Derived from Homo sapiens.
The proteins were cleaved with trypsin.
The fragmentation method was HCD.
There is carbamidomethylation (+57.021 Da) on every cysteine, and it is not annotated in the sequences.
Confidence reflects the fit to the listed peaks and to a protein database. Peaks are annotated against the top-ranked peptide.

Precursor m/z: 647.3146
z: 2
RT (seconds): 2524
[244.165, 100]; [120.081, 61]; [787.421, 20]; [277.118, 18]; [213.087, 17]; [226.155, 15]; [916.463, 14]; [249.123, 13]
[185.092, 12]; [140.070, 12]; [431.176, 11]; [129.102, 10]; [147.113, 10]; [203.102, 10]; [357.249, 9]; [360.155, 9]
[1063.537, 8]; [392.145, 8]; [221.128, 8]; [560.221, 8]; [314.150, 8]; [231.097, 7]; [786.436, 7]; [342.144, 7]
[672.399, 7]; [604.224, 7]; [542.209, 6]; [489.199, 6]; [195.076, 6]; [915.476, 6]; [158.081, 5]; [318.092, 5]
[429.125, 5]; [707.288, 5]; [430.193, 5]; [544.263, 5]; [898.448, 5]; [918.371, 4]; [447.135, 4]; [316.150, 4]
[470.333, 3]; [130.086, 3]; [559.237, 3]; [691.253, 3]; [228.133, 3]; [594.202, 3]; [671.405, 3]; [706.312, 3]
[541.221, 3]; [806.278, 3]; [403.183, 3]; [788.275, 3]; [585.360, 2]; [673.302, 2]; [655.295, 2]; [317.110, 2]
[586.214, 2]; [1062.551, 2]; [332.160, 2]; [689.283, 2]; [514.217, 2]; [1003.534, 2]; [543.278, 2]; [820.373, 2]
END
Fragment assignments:
147.113,y1+
244.165,y2+
357.249,y3+
470.333,y4+
585.360,y5+
672.399,y6+
787.421,y7+
916.463,y8+
1063.537,y9+
231.097,b2+
129.102,y1-H2O+
130.086,y1-NH3+
226.155,y2-H2O+
898.448,y8-H2O+
213.087,b2-H2O+
360.155,b3-H2O+
489.199,b4-H2O+
604.224,b5-H2O+
691.253,b6-H2O+
806.278,b7-H2O+
203.102,a2+
221.128,internal TF-CO
249.123,internal TF
277.118,internal FE
316.150,internal SN(+0.98)L
318.092,internal DSN(+0.98)
392.145,internal FED
431.176,internal DSN(+0.98)L
447.135,internal EDSN(+0.98)
120.081,imm F
Best candidate: ETFEDSN(+0.98)LIPK, 0.99
Modified residues: deamidation on N7 | Error: +0.8 ppm | Backbone bonds with an ion: 9 of 10 | Source protein: Asparagine synthetase [glutamine-hydrolyzing] (ASNS, P08243) | Position in protein: 450-460 | Organism: Homo sapiens | Residues the ladder does not order: E1-T2